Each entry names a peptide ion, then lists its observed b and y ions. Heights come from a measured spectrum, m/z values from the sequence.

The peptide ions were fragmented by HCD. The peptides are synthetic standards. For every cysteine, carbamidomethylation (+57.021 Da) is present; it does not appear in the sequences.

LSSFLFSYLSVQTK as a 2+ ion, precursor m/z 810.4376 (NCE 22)
<pre>
add_peak(147.113, 9) = y1
add_peak(248.160, 14) = y2
add_peak(376.219, 11) = y3
add_peak(435.224, 20) = b4
add_peak(475.287, 9) = y4
add_peak(548.308, 19) = b5
add_peak(562.320, 29) = y5
add_peak(675.404, 35) = y6
add_peak(695.376, 17) = b6
add_peak(710.380, 14) = y12++
add_peak(782.408, 11) = b7
add_peak(838.467, 43) = y7
add_peak(925.499, 70) = y8
add_peak(1058.556, 9) = b9
add_peak(1072.567, 100) = y9
add_peak(1185.651, 30) = y10
add_peak(1419.752, 10) = y12
</pre>

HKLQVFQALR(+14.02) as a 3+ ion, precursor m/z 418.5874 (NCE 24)
<pre>
add_peak(189.135, 9) = y1
add_peak(251.161, 3) = y4++
add_peak(254.156, 2) = b4++
add_peak(266.161, 4) = b2
add_peak(302.219, 12) = y2
add_peak(303.690, 19) = b5++
add_peak(324.695, 14) = y5++
add_peak(373.256, 55) = y3
add_peak(379.245, 2) = b3
add_peak(441.253, 7) = b7++
add_peak(476.772, 2) = b8++
add_peak(501.314, 100) = y4
add_peak(507.304, 10) = b4
add_peak(558.848, 5) = y9++
add_peak(606.372, 16) = b5
add_peak(648.383, 60) = y5
add_peak(747.451, 8) = y6
add_peak(753.441, 6) = b6
</pre>

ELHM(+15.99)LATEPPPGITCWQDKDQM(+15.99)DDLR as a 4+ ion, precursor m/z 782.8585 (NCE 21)
<pre>
add_peak(288.203, 4) = y2
add_peak(471.223, 5) = b8++
add_peak(519.750, 11) = b9++
add_peak(568.276, 4) = b10++
add_peak(640.312, 1) = b5
add_peak(665.292, 1) = y5
add_peak(697.647, 14) = y17+++
add_peak(711.349, 6) = b6
add_peak(729.998, 100) = y18+++
add_peak(733.322, 1) = y11++
add_peak(779.361, 1) = b20+++
add_peak(812.397, 2) = b7
add_peak(863.862, 2) = y13++
add_peak(925.434, 1) = b16++
add_peak(941.440, 28) = b8
add_peak(948.914, 2) = y15++
add_peak(997.441, 19) = y16++
add_peak(1038.492, 2) = b9
add_peak(1045.967, 16) = y17++
add_peak(1046.977, 10) = b18++
add_peak(1094.494, 11) = y18++
</pre>